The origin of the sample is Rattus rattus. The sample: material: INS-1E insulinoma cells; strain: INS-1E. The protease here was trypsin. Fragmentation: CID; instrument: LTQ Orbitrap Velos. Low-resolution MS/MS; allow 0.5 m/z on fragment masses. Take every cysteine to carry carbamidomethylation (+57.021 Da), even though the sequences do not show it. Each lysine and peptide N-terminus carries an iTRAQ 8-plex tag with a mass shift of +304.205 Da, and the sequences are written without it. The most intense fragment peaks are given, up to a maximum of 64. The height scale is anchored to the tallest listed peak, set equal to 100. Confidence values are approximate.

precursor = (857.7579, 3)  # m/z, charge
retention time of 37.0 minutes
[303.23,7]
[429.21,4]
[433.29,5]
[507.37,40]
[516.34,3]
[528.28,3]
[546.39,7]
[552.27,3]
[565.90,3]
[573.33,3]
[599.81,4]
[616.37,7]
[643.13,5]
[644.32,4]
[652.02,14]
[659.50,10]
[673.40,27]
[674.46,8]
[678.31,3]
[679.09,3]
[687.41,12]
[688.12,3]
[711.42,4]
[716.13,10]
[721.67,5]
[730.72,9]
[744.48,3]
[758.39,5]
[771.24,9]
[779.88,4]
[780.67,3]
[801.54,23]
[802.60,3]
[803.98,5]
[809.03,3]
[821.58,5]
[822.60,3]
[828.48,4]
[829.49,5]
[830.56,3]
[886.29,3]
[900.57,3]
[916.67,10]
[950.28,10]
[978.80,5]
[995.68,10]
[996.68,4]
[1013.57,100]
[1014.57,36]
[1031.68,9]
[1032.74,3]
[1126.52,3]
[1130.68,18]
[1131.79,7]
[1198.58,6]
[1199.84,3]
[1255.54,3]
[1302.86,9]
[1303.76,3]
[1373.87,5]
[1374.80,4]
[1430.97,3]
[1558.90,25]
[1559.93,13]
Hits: {"QILAADDVGDAGQPDGAGPTDQR": "99%"}
Mods: only the fixed ones
Monoisotopic mass: 2570.2515 Da
Error: +0.1 ppm
Share of listed intensity explained: 80%
Precursor neutral mass: 2570.252 Da
Fragment annotation:
y2: 303.23
b1: 433.29
y10^2+: 507.37
b2: 546.39
y12^2+: 599.81
y5: 616.37
b10^2+: 652.02
b3: 659.50
y6: 673.40
y6 M+1: 674.46
b11^2+: 687.41
b12^2+: 716.13
b4: 730.72
y7: 744.48
y16^2+ or b13-18^2+: 771.24
y8 or b5: 801.54
b6: 916.67
b17^2+: 950.28
b18^2+: 978.80
y10: 1013.57
y10 M+1: 1014.57
b7: 1031.68
b7 M+1: 1032.74
b8: 1130.68
b8 M+1: 1131.79
y12: 1198.58
b10: 1302.86
b10 M+1: 1303.76
b11: 1373.87
b11 M+1: 1374.80
b12: 1430.97
b13: 1558.90
b13 M+1: 1559.93